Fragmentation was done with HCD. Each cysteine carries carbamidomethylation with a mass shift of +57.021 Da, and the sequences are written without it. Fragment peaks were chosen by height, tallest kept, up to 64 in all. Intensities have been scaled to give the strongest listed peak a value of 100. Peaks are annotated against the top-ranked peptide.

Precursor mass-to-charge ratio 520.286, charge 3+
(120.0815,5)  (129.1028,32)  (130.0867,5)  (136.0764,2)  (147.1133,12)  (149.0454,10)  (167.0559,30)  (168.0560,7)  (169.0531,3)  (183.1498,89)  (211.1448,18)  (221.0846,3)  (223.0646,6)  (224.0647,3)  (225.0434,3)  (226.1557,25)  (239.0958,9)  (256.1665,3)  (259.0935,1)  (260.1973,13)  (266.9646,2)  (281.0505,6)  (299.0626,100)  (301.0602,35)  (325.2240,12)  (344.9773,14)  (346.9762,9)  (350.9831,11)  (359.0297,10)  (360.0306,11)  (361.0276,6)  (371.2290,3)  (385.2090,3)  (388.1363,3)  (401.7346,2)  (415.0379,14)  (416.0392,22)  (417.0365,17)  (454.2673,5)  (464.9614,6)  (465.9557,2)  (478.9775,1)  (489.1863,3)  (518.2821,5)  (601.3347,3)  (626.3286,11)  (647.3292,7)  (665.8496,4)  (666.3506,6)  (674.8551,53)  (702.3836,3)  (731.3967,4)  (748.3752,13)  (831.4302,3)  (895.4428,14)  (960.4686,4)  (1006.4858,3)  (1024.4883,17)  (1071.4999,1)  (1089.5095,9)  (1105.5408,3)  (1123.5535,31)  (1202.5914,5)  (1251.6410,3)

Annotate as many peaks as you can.
- 147.1133: y1 +K
- 260.1973: y2 +I
- 518.2821: y4 +EE
- 647.3292: y5 +E
- 748.3752: y6 +T
- 895.4428: y7 +F
- 1024.4883: y8 +E
- 1123.5535: y9 +V
- 1251.6410: y10 +K
- 626.3286: y10(2+)
- 674.8551: y11(2+) +P
- 731.3967: y12(2+) +I
- 211.1448: b2 +PI
- 129.1028: y1-H2O
- 130.0867: y1-NH3
- 371.2290: y3-H2O
- 1105.5408: y9-H2O
- 665.8496: y11-H2O(2+)
- 183.1498: a2
- 226.1557: int(PK)
- 259.0935: int(EE)
- 325.2240: int(PKV)
- 388.1363: int(EEE)
- 454.2673: int(PKVE)
- 489.1863: int(TEEE)
- 601.3347: int(PKVEF)
- 702.3836: int(PKVEFT)
- 120.0815: imm(F)
- 666.3506: y11-H2O(2+) 13C

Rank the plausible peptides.
PIPKVEFTEEEIK
Assignment confidence: confident

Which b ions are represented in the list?
b2.

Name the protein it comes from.
Tryptophan 5-hydroxylase 1 (TPH1, P17752), residues 160 to 172.

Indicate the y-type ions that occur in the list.
y1, y2, y4, y5, y6, y7, y8, y9, y10, y11 and y12.